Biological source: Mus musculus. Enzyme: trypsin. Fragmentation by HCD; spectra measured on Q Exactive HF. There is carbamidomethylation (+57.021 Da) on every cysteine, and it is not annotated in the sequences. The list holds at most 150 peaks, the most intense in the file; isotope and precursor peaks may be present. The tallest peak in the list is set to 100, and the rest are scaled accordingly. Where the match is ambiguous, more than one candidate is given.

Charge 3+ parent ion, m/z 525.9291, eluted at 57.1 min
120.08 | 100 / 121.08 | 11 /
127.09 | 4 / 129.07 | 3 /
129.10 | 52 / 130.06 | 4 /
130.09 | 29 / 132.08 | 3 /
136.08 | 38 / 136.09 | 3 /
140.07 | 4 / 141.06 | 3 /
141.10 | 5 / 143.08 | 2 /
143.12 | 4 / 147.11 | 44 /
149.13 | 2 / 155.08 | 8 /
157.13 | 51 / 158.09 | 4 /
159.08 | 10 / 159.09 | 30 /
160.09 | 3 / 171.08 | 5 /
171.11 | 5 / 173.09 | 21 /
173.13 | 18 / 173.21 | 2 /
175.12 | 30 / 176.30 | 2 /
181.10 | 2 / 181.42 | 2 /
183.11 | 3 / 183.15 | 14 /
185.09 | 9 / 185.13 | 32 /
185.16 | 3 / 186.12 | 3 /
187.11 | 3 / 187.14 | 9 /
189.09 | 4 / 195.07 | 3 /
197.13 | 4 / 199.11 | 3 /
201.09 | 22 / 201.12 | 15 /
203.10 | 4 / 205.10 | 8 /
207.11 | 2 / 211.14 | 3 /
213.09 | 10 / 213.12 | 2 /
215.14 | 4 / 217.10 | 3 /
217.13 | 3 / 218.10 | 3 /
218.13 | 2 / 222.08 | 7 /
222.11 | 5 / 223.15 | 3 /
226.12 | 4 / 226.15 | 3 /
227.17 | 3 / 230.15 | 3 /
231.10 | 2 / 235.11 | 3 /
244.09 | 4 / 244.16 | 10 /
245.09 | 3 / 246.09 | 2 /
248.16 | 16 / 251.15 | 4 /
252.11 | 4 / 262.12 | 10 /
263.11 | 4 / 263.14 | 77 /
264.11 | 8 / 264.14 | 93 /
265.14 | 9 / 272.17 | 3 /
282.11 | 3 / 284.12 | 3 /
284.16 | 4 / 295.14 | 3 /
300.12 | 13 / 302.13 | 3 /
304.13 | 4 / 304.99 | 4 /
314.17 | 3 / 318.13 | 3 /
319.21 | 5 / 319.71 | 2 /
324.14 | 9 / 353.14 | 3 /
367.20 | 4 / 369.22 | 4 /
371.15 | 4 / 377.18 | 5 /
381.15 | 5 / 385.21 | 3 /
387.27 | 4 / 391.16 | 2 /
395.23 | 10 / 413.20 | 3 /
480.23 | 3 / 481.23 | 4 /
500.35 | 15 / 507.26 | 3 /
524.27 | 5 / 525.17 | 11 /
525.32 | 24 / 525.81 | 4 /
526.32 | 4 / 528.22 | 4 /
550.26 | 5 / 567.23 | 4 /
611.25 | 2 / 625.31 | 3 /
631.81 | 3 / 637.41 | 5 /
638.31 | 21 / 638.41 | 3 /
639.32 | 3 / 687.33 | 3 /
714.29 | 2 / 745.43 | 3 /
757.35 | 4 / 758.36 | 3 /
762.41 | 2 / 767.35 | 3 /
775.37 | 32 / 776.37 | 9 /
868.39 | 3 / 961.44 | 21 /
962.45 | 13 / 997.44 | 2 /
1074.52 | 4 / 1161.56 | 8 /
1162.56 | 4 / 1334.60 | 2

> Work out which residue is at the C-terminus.
Residue: lysine (K).

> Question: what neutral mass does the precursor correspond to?
From (m/z − 1.00728) × 3 we get 1574.765 Da.

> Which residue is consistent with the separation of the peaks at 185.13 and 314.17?
The gap amounts to 129.04; the matching residue is glutamate (E) at residue mass 129.04.

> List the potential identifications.
LAETSLWHNEFTK 99%

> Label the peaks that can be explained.
120.08 → imm F
121.08 → imm F M+1
129.10 → y_1-H2O
130.09 → y_1-NH3
147.11 → y_1
157.13 → a_2
159.09 → imm W
160.09 → imm W M+1
185.13 → b_2
230.15 → y_2-H2O
248.16 → y_2
284.12 → internal AET-H2O
300.12 → internal ETS-H2O
302.13 → internal AET
314.17 → b_3
318.13 → internal ETS
381.15 → internal HNE
391.16 → internal NEF
395.23 → y_3
481.23 → y_7^2
524.27 → y_4
567.23 → internal WHNE
631.81 → y_10^2
638.31 → y_5
639.32 → y_5 M+1
687.33 → y_11-H2O^2
757.35 → y_6-H2O
758.36 → y_6-H2O M+1
775.37 → y_6
776.37 → y_6 M+1
961.44 → y_7
962.45 → y_7 M+1
1074.52 → y_8
1161.56 → y_9
1162.56 → y_9 M+1

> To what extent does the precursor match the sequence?
A theoretical m/z of 525.9316 puts the error at -4.7 ppm.

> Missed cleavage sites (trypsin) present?
No missed cleavages.